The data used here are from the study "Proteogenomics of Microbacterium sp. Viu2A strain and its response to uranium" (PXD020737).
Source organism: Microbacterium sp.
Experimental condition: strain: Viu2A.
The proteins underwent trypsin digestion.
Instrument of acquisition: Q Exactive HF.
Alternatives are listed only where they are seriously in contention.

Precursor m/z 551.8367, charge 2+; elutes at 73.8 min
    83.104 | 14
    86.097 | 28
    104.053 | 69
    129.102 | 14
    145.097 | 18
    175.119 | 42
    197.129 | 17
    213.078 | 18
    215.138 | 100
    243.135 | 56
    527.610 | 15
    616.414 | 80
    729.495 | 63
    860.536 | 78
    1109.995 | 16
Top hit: EIMLSLLKR (99%)
Share of listed intensity explained: 82%; Bond coverage: 4 of 8; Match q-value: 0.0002
Annotation: immonium L/I = 86.097, immonium M = 104.053, y1 = 175.119, a2 = 215.138, b2 = 243.135, y5 = 616.414, y6 = 729.495, y7 = 860.536